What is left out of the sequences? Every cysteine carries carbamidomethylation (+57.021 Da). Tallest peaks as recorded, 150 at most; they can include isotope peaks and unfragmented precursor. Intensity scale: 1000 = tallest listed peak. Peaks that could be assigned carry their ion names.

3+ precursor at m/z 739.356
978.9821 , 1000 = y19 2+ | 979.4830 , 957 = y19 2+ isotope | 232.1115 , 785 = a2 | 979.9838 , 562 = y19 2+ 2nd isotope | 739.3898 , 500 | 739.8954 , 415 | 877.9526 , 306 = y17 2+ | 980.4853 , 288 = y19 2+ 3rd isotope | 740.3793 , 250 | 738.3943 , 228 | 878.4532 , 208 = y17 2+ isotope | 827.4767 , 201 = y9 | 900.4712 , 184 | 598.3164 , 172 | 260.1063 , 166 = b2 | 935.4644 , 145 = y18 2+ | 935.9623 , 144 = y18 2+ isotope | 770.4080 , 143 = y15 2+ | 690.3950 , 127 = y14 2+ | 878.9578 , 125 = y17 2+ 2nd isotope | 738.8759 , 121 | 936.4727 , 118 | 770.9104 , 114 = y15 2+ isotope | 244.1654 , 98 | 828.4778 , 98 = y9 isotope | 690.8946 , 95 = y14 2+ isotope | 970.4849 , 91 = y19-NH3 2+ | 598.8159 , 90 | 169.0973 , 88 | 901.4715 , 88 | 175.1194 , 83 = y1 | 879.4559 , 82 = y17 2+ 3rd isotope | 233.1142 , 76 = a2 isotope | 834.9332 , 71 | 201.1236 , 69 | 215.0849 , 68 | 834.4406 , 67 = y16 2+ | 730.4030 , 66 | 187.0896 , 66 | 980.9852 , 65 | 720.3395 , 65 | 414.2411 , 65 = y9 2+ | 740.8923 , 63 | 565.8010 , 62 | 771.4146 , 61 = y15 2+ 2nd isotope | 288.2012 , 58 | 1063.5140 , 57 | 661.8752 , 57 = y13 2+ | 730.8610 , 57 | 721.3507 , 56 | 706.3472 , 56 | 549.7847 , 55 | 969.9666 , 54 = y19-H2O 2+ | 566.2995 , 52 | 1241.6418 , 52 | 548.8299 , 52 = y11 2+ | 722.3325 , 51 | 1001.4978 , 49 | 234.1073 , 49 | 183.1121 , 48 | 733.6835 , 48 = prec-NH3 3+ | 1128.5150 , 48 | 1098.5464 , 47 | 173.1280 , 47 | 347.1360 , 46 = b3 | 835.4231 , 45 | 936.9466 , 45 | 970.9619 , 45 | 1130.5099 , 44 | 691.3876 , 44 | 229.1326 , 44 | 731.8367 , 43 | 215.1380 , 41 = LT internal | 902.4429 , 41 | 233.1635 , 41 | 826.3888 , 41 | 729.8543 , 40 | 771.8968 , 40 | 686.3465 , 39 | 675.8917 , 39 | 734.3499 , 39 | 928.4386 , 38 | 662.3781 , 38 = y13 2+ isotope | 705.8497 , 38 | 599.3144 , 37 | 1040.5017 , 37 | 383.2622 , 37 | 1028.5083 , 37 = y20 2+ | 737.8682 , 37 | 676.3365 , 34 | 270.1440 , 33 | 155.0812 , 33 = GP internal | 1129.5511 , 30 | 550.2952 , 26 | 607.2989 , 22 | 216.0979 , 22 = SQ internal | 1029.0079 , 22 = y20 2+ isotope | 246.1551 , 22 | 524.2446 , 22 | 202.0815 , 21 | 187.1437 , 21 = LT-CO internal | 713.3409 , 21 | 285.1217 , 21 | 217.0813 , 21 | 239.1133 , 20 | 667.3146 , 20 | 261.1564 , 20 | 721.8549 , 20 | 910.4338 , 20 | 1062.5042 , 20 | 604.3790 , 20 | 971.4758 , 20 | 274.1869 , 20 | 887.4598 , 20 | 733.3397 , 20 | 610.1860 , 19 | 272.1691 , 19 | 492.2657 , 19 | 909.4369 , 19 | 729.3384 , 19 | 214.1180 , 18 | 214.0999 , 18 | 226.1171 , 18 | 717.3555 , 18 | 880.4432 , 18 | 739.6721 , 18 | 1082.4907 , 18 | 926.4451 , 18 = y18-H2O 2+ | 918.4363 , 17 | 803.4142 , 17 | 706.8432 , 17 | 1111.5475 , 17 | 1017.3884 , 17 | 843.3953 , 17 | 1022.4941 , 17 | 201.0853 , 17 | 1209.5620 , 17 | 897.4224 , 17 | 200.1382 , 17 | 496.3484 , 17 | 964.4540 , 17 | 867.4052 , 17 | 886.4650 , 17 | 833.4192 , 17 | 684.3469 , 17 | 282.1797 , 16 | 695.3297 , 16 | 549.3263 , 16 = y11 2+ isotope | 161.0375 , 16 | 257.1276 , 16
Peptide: CVSDSQCGPERLPGGGILTGR 99%
Formula: C89H150N30O32S2
Matched intensity: 53%
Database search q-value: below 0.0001
Source protein: P2X purinoceptor 3 (P2RX3, P56373)
Precursor neutral mass: 2215.046 Da
Order not shown by the fragments: P9-E10, R11-L12, P13-G20

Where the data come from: The study's record names Homo sapiens and Mus musculus. The study maps the composition of the excitatory synapse by proteomics of postsynaptic density (PSD) preparations from human iPSC-derived induced neurons and third-trimester fetal human cortex. It also maps the interactors of the neurodevelopmental disorder proteins CUL3 and DDX3X by immunoprecipitation from adult mouse cortex, with IgG as control. Sample conditions: strain: hiPSC-derived induced neurons; material: induced neurons; time: 3 weeks; extract: postsynaptic density fraction. The protein sample was treated with trypsin for digestion. The instrument in this experiment was Q Exactive; ions were fragmented by HCD.